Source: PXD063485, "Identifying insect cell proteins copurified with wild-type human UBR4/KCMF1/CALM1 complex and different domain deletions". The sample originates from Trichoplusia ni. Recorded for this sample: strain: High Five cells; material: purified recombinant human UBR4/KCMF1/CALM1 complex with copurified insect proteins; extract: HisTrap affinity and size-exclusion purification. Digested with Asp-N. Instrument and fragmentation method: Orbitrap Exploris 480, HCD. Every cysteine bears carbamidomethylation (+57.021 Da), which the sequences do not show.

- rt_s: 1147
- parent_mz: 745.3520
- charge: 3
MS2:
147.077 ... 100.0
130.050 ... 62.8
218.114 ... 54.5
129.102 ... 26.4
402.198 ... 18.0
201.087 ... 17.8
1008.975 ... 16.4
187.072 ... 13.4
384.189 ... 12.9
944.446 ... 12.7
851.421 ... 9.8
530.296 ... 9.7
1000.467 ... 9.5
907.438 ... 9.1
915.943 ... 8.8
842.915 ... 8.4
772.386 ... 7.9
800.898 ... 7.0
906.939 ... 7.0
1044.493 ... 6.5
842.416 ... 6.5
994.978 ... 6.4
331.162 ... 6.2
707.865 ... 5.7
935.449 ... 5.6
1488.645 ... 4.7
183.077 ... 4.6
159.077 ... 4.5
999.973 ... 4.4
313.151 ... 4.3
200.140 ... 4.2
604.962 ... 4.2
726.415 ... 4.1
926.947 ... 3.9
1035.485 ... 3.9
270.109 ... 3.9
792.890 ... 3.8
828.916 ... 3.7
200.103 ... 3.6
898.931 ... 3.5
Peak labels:
147.077  y1+ +Q
218.114  y2+ +A
331.162  b3+ +DSK
402.198  b4+ +A
530.296  b5+ +K
726.415  b7+ +PV
707.865  b13++
772.386  b14++ +E
800.898  b15++ +G
851.421  b16++ +T
915.943  b17++ +E
944.446  b18++ +G
1008.975  b19++ +E
1044.493  b20++ +A
130.050  y1-NH3+
200.103  y2-H2O+
201.087  y2-NH3+
313.151  b3-H2O+
384.189  b4-H2O+
842.416  b16-H2O++
842.915  b16-NH3++
906.939  b17-H2O++
935.449  b18-H2O++
999.973  b19-H2O++
1000.467  b19-NH3++
1035.485  b20-H2O++
159.077  GT internal
187.072  EG internal
200.140  KA internal
907.438  b17-H2O++ 13C
Best match: DSKAKPVKESETNEGTEGEAQ
Match probability: 99%
Modified residues: none
Elemental formula: C90H148N26O40
Calculated mass: 2233.0346 Da
Bonds covered: 12 of 20
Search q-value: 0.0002